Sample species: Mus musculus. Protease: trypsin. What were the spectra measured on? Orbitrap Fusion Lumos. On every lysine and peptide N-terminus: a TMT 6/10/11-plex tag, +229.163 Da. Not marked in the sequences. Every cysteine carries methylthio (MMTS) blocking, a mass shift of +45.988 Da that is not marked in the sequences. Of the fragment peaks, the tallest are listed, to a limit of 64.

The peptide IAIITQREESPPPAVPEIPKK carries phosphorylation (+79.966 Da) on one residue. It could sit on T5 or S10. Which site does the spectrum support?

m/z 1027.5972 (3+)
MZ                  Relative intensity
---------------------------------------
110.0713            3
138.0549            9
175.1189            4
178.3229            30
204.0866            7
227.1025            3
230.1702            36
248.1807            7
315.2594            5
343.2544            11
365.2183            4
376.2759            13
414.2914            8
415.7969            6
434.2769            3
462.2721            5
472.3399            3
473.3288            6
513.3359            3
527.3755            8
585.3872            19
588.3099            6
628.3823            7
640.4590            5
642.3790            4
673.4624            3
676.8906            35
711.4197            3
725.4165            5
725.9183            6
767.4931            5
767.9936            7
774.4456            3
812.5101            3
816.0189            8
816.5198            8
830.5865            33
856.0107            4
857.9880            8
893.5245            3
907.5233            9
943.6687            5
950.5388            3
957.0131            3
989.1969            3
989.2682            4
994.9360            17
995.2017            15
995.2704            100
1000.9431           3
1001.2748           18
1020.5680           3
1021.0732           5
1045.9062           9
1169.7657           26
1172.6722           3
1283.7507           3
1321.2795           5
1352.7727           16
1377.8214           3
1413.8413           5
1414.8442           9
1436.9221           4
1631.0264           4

Checked against b7++ at 513.3359, b9++ at 642.3790 and b9 at 1283.7507: S10 fits, no fit for T5. So it is S10: IAIITQREES[Phospho]PPPAVPEIPKK.

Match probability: 0.99
What each peak is: tag ion at 230.1702, b10-H3PO4++ at 676.8906, y3 at 830.5865, y6 at 1169.7657, y6++ at 585.3872, precursor-H3PO4+++ at 994.9360, b10-H3PO4 at 1352.7727, y1 at 376.2759, b1 at 343.2544, b15-H3PO4++ at 907.5233, b14-H3PO4++ at 857.9880, y11++ isotope at 816.5198, b2 at 414.2914, b3 at 527.3755, y11++ at 816.0189, y10++ isotope at 767.9936, y3++ at 415.7969, b11-H3PO4++ isotope at 725.9183, a1 at 315.2594, b17-H3PO4++ isotope at 1021.0732, y10++ at 767.4931, y4 at 943.6687, b11-H3PO4++ at 725.4165, b4 at 640.4590, internal-PPPAV at 462.2721, y11 at 1631.0264, b9++ at 642.3790, y9 at 1436.9221, internal-PPAV at 365.2183, internal-PE at 227.1025, y4++ at 472.3399, b17-H3PO4++ at 1020.5680, b7++ at 513.3359, b9 at 1283.7507